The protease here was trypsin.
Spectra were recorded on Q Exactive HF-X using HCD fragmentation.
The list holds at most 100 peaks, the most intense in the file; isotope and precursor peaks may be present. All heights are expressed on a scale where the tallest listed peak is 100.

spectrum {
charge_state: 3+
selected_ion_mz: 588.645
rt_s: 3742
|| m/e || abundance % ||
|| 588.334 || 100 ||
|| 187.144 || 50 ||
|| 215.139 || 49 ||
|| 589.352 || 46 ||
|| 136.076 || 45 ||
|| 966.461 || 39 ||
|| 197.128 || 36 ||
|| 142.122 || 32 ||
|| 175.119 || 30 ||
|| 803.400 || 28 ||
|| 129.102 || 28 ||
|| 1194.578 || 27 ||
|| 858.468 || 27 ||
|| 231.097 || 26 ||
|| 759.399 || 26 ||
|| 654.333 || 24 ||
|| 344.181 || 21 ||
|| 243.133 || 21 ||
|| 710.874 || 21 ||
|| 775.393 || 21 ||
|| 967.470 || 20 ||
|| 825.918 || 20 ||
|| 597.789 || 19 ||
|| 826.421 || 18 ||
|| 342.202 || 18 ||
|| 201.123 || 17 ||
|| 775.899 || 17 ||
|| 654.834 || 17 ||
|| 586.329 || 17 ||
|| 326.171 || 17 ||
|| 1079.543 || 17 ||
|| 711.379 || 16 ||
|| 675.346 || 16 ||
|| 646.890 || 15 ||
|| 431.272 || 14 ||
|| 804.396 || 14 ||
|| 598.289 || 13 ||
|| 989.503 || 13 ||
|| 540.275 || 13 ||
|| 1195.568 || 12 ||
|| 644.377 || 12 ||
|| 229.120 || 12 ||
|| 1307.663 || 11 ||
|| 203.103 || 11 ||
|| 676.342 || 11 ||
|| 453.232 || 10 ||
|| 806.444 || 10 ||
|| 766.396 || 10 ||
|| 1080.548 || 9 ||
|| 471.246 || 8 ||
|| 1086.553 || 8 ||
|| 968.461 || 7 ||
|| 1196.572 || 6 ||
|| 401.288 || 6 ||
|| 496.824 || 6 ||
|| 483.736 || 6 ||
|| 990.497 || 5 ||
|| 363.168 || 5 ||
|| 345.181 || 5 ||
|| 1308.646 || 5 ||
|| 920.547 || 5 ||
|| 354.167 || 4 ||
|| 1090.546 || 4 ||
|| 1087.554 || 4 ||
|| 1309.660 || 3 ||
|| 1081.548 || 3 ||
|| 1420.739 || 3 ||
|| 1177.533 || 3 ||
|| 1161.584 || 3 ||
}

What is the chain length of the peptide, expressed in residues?
15 residues.

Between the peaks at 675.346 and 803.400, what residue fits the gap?
The gap comes to 128.054. The residue that fits is glutamine (Q), residue mass 128.059.

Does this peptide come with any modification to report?
No.

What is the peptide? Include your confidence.
1. LTELLDLYQEDRGAK: very high, 99%

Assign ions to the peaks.
y4 = 431.27 | y6 +ED = 675.35 | y7 +Q = 803.40 | y8 +Y = 966.46 | y8(2+) = 483.74 | y9 +L = 1079.54 | y9(2+) = 540.28 | y10 +D = 1194.58 | y10(2+) = 597.79 | y11 +L = 1307.66 | y11(2+) = 654.33 | y12 +L = 1420.74 | y12(2+) = 710.87 | y13(2+) +E = 775.39 | y14(2+) +T = 825.92 | b2 +LT = 215.14 | b3 +E = 344.18 | y1-H2O = 129.10 | y2-NH3 = 201.12 | y10-NH3 = 1177.53 | y13-H2O(2+) = 766.40 | b2-H2O = 197.13 | b3-H2O = 326.17 | a2 = 187.14 | internal-TE-CO = 203.10 | internal-LD = 229.12 | internal-TE = 231.10 | internal-EL = 243.13 | internal-LLD = 342.20 | internal-ELLD = 471.25 | Imm-Y = 136.08 | b3 isotope = 345.18 | y10(2+) isotope = 598.29 | y11(2+) isotope = 654.83 | y12(2+) isotope = 711.38 | y13(2+) isotope = 775.90 | y7 isotope = 804.40 | y14(2+) isotope = 826.42 | y8 isotope = 967.47 | y9 isotope = 1080.55 | y9 2nd isotope = 1081.55
Likely co-fragmented peptide: QAYTNTPMVDNELLR/3 at m/z 588.96, with y1 = 175.12 | b3 = 363.17 | y3 = 401.29 | y6 = 759.40 | y7 = 858.47 | y8 = 989.50 | y9 = 1086.55